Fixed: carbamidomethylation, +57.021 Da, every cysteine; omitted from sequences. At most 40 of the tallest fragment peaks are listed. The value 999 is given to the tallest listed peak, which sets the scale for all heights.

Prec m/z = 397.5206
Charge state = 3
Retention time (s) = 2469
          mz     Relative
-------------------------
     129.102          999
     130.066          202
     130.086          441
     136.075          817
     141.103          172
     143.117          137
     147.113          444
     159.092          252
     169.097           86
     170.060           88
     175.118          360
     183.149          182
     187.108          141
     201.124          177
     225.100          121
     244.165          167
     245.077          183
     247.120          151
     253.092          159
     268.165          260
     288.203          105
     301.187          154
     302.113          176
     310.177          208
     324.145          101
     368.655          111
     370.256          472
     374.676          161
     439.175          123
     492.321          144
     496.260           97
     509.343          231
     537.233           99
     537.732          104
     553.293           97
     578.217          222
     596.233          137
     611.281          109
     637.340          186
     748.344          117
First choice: VEDVHDWYK (almost certain, 99%)
Modified residues: none
Theoretical neutral mass: 1189.5404 Da
Matched intensity: 48%
Backbone bonds with an ion: 5 of 8
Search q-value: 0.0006
Residues the ladder does not order: V1-V4
Explained peaks: 129.102 y1-H2O; 130.086 y1-NH3; 136.075 Y immonium; 147.113 y1; 159.092 W immonium; 201.124 a2; 310.177 y2; 374.676 y5(2+); 439.175 internal-HDW; 496.260 y3; 537.233 y8-H2O(2+); 537.732 y8-NH3(2+); 611.281 y4; 748.344 y5

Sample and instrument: This one is from Cupriavidus metallidurans CH34. Sample details: medium: Tris-buffered mineral salt medium with sodium gluconate. Protease used: trypsin. Instrument: Orbitrap Exploris 480; fragmentation: HCD.